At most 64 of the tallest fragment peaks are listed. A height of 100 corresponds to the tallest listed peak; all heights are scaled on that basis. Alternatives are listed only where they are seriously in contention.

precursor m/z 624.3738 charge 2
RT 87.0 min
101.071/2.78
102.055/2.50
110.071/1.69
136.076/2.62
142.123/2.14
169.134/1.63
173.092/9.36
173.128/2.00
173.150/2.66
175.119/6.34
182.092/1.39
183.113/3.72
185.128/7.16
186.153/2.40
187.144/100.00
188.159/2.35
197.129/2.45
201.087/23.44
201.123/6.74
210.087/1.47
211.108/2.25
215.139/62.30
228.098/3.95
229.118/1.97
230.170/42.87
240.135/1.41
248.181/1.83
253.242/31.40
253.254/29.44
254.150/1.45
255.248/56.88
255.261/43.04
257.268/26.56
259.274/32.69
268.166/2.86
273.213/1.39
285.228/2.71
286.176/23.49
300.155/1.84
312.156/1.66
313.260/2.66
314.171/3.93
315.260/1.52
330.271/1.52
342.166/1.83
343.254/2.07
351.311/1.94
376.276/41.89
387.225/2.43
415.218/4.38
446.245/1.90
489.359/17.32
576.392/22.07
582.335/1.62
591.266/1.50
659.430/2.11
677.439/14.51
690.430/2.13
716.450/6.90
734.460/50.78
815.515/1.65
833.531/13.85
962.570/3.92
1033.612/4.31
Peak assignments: a2 = 187.144, b2 = 215.139, y5 = 734.460, tag ion = 230.170, y1 = 376.276, b3 = 286.176, AE internal = 201.087, y3 = 576.392, y2 = 489.359, y4 = 677.439, y6 = 833.531, AE-28 internal = 173.092, LA internal = 185.128, y5-18 = 716.450, SI internal = 201.123, b4 = 415.218, y8 = 1033.612, LAE internal = 314.171, y7 = 962.570, SI-18 internal = 183.113, b3-18 = 268.166, imm(E) = 102.055, b2-18 = 197.129, a4 = 387.225, EV-18 internal = 211.108, y4-18 = 659.430, SI-28 internal = 173.128, EV internal = 229.118, AEV internal = 300.155, y6-18 = 815.515
Peptide call: TLAEVGTSIK[+229.1629]
Chance of being right: 0.99
Close rivals: nothing close
Modifications: a TMT 6/10/11-plex tag on K10 | Error: -0.4 ppm | Explained intensity: 63% | Bonds covered: 8 of 9 | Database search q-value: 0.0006 | Protein: Cathepsin D (MGAL_10B023626, A0A8B6D4C8) | Residues: 33-42

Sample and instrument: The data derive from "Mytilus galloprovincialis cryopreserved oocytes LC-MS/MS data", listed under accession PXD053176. Sample: Mytilus galloprovincialis. Sample conditions: material: oocytes; multiplexed conditions: seawater control, DMSO 1.5 M, ethylene glycol 1.5 M, each cryoprotectant with flash freezing or monitored slow freezing; fraction: 3. Enzymatic digestion was performed using trypsin. MS used: LTQ Orbitrap Elite.